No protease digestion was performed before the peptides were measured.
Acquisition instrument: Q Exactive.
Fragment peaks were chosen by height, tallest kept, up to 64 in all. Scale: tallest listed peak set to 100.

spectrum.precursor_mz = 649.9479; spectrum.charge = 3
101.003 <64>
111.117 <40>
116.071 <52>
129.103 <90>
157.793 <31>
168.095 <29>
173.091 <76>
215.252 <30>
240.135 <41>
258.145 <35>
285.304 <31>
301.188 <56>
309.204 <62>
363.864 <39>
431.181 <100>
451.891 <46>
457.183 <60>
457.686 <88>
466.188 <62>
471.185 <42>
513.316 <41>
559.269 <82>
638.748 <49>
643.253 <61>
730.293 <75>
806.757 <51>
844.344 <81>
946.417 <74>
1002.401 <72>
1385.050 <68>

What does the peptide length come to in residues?
17 residues long.

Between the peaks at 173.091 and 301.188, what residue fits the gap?
Taking the difference yields 128.097, in agreement with lysine (K), residue mass 128.095.

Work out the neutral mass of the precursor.
The neutral mass is 1946.822 Da, from (m/z − 1.00728) × 3.

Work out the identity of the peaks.
116.07 y_1 +P, 173.09 y_2 +G, 301.19 y_3 +K, 559.27 y_5 +EE, 946.42 y_8 +NC[Carbamidomethyl]L, 431.18 b_3 +RC[Carbamidomethyl]N, 643.25 b_5 +PD, 730.29 b_6 +S, 844.34 b_7 +N, 466.19 b_8^2+ +S, 1002.40 b_9 +A, 638.75 b_11^2+ +NC[Carbamidomethyl], 457.18 b_8-H2O^2+, 240.14 int(EK-H2O), 258.15 int(EK)

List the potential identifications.
RC[Carbamidomethyl]NPDSNSANC[Carbamidomethyl]LEEKGP
Confidence: 99%

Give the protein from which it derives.
Serglycin (SRGN, P10124), residues 39 to 55.

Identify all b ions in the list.
b3, b5, b6, b7, b8, b9 and b11.

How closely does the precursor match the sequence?
Compared with the calculated m/z (649.9476), the error amounts to +0.4 ppm.